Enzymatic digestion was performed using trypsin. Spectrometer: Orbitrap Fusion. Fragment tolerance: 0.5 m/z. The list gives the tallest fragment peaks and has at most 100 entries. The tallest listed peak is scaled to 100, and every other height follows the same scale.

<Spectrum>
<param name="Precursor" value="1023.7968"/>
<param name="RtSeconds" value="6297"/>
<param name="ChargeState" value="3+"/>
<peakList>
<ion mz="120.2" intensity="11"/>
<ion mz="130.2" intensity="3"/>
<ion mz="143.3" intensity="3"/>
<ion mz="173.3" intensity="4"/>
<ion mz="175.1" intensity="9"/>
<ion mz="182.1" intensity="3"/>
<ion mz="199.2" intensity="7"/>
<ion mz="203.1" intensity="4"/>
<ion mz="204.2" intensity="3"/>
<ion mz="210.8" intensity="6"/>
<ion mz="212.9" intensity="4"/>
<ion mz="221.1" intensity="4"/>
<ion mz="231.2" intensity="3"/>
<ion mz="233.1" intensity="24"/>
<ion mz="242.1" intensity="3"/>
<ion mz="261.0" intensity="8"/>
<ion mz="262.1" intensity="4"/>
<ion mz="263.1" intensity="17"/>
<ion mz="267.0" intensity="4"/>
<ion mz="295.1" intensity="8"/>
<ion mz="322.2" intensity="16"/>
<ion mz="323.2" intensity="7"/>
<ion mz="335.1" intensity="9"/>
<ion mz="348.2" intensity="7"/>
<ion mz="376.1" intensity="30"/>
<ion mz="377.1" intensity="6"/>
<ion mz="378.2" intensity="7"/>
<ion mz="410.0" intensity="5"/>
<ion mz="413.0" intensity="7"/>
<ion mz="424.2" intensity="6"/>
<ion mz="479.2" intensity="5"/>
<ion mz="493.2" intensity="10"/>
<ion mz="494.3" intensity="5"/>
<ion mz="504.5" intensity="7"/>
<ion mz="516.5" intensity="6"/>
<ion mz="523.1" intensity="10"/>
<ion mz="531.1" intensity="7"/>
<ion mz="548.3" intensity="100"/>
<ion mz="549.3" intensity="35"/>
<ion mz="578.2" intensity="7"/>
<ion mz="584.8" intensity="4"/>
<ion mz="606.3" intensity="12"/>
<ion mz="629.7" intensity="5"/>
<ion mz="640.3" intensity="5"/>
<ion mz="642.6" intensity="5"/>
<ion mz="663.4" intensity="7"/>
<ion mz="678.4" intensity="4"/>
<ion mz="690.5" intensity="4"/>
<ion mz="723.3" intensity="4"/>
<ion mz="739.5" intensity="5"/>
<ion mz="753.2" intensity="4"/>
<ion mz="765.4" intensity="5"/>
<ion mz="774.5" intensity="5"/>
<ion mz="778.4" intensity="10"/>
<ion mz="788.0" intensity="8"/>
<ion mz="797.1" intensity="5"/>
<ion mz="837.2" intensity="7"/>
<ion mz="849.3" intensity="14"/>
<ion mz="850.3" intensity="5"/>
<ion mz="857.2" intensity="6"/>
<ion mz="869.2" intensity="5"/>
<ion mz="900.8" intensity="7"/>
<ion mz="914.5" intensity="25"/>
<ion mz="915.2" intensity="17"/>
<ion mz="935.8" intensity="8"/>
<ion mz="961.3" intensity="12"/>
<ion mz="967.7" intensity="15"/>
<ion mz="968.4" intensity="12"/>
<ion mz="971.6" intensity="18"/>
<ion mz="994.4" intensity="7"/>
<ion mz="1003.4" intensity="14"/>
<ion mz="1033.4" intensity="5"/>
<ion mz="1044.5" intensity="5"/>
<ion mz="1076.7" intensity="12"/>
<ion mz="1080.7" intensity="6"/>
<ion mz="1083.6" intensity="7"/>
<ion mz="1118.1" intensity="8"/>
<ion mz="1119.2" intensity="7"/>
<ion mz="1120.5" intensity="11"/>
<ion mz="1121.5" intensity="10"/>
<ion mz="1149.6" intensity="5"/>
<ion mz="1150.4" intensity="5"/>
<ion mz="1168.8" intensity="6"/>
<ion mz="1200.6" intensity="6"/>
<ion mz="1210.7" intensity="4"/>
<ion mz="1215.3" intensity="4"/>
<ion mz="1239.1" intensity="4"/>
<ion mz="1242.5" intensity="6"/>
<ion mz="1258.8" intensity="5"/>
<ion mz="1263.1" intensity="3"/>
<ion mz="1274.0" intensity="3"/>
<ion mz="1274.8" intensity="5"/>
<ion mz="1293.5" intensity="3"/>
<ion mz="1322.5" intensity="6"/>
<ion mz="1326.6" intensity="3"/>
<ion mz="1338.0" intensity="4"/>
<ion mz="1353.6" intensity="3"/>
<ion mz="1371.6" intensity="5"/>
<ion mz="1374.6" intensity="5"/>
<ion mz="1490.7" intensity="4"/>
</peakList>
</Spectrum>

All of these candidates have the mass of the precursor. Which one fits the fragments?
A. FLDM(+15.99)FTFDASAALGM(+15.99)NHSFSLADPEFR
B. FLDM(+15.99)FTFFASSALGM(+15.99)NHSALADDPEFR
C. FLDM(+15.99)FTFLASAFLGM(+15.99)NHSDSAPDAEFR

Answer: B

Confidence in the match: 0.99
Identified fragments:
548.3 → y4
549.3 → y4 isotope
376.1 → b3
233.1 → a2
915.2 → y17-H2O++ or y17-NH3++
322.2 → y2
967.7 → y18++
849.3 → y7
1003.4 → y19++
1076.7 → y20++
120.2 → imm F
1120.5 → y10
523.1 → b4
778.4 → y6
1121.5 → y10 isotope
175.1 → y1
261.0 → b2
663.4 → y5
348.2 → a3
377.1 → b3 isotope
1200.6 → y22++
850.3 → y7 isotope
1033.4 → y9
1374.6 → b25++
1371.6 → y12
1274.0 → y23++